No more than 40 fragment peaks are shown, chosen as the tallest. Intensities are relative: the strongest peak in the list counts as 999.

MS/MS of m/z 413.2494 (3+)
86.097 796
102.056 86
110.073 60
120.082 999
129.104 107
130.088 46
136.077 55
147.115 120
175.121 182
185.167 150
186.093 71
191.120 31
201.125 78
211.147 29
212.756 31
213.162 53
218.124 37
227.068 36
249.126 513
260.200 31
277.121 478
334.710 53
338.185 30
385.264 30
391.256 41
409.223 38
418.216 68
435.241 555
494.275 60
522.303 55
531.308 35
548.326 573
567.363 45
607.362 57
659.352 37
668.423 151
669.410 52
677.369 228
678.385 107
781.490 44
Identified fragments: y1 +K 147.12; y2 +L 260.20; y5 +AHV 567.36; y6 +T 668.42; y6^2+ 334.71; y7 +I 781.49; y7^2+ 391.26; y1-18 129.10; y1-17 130.09; b2-18 227.07; a1 102.06; int. TAHV 409.22; immonium L/I 86.10; immonium H 110.07
Ranking: {"EDIVITAHVLK": "85%"}
Elemental formula: C56H96N14O17
Matched intensity: 26%
Bonds covered: 5 of 10
Protein match: Acyl-coenzyme A thioesterase 13 (ACOT13, Q9NPJ3)
Protein positions: 98-108
Peptide ends: one end was not made by the enzyme
Order taken from the database: E1-V4, A7-V9

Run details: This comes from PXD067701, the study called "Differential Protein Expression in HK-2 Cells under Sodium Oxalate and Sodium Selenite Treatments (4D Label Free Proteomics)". Species of origin: Homo sapiens. Recorded for this sample: strain: HK-2; material: cells; treatment: sodium oxalate. Proteins were proteolysed with trypsin. Spectra from Q Exactive, fragmentation method HCD.